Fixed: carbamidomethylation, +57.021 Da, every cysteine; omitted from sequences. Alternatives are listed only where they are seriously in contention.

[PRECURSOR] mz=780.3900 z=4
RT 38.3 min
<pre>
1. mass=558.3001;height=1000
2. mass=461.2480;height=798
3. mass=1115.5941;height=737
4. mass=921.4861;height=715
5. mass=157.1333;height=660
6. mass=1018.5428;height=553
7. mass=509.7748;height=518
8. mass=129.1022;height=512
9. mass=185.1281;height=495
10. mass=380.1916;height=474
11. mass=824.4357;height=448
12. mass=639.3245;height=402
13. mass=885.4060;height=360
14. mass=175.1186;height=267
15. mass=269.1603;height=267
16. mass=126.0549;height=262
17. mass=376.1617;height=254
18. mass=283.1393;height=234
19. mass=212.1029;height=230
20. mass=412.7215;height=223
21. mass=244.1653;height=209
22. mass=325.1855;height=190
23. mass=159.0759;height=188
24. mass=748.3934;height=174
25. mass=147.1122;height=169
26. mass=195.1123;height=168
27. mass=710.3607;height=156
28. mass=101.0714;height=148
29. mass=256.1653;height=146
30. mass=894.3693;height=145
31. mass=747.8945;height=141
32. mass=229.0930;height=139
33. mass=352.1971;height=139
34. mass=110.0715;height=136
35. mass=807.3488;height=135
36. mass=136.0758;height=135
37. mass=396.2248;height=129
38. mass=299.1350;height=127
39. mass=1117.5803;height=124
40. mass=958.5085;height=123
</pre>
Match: AIASASASASGPCVHQQPPGQPPPPQLSSHR isolated at M+1 (90%)
Calculated mass: 3116.5210 Da
Matched intensity: 70%
Protein: UDP-galactose translocator (SLC35A2, P78381)
Residues: 347-377
Neutral mass: 3117.531 Da (M+1 peak)
Peaks accounted for:
y10++	558.3001
y8++	461.2480
y10	1115.5941
y8	921.4861
a2	157.1333
y9	1018.5428
y9++	509.7748
b2	185.1281
internal QPPG	380.1916
y7	824.4357
y1	175.1186
internal PGQ	283.1393
y7++	412.7215
b4-H2O	325.1855
internal AS	159.0759
y14++ iso1	748.3934
internal PP	195.1123
y6-NH3	710.3607
Q immonium	101.0714
b3	256.1653
y14++	747.8945
H immonium	110.0715
b5-H2O	396.2248

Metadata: The sample was taken from Homo sapiens. Protein cleavage by trypsin. Fragmentation by HCD.